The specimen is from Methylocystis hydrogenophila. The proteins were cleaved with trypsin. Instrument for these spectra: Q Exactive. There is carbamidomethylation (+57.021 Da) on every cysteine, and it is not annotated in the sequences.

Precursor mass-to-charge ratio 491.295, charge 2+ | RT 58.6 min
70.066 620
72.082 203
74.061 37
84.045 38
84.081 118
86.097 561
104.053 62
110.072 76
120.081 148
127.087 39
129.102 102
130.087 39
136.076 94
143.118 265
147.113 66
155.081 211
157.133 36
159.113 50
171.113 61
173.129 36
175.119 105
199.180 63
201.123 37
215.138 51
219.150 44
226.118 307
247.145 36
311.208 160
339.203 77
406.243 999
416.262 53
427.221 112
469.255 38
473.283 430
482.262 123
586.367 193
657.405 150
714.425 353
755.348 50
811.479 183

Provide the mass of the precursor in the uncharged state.
980.575 Da, obtained as 2 × (m/z − 1.00728).

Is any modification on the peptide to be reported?
No, nothing to report.

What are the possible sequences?
GIPGAIGGALR, 99%

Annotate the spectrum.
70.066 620 Imm-P
72.082 203 ?
74.061 37 ?
84.045 38 ?
84.081 118 ?
86.097 561 Imm-L/I
104.053 62 ?
110.072 76 ?
120.081 148 ?
127.087 39 PG-CO internal
129.102 102 ?
130.087 39 ?
136.076 94 ?
143.118 265 a_2
147.113 66 ?
155.081 211 PG internal
157.133 36 ?
159.113 50 ?
171.113 61 b_2
173.129 36 ?
175.119 105 y_1
199.180 63 ?
201.123 37 ?
215.138 51 ?
219.150 44 ?
226.118 307 PGA internal
247.145 36 ?
311.208 160 ?
339.203 77 IPGA internal
406.243 999 y_9²⁺
416.262 53 y_4
427.221 112 ?
469.255 38 ?
473.283 430 y_5
482.262 123 ?
586.367 193 y_6
657.405 150 y_7
714.425 353 y_8
755.348 50 ?
811.479 183 y_9

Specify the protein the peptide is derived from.
UDP-N-acetylenolpyruvoylglucosamine reductase (murB, A0ABX6EMJ3, Methylocystis rosea), residues 131 to 141.